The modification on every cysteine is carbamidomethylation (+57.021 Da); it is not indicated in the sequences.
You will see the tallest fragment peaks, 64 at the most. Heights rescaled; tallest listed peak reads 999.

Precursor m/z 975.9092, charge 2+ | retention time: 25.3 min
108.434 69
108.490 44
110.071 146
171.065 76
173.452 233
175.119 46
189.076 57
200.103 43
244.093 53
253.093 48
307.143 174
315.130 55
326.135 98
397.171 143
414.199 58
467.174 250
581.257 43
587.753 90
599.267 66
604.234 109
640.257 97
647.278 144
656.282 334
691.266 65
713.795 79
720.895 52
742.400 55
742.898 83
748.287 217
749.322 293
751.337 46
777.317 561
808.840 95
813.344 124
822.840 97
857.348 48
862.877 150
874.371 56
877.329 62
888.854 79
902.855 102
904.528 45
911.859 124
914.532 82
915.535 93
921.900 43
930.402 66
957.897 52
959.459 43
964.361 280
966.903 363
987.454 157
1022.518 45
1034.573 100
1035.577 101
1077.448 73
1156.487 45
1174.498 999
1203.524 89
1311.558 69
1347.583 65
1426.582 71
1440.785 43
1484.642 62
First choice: (pyro)-QDVAQDHPISEGSHCCK 0.99
Chemical formula: C78H119N25O30S2 | Error: +2.2 ppm | From protein: Formate dehydrogenase, catalytic subunit alpha FdhA (fdhA3, A0AA86AQU3) | Species: Sulfurospirillum multivorans
Labelled peaks:
1174.498: y10
777.317: b7
966.903: parent-H2O++
656.282: y11++
749.322: a7
964.361: y8
467.174: y3
748.287: y6
307.143: y2
987.454: b9
862.877: y15++
110.071: immonium H
647.278: y11-H2O++
397.171: b4
813.344: y14++
604.234: y4
902.855: b16++
326.135: b3
822.840: b15++
640.257: b6
587.753: y10++
1203.524: b11
713.795: y12++
1077.448: y9
1426.582: y12
1311.558: y11
1347.583: b13
691.266: y5
877.329: y7
1484.642: b14
414.199: int DVAQ
874.371: b8
315.130: int AQD
244.093: int QD
857.348: b8-NH3
253.093: int DH
1156.487: y10-H2O
959.459: a9
200.103: int AQ

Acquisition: The study covers Sulfurospirillum multivorans and Sulfurospirillum cavolei NBRC 109482. Experimental condition: material: cells; extract: crude extract, short SDS gel cleanup. Peptides were produced with trypsin as the protease. Acquisition: HCD on Orbitrap Fusion.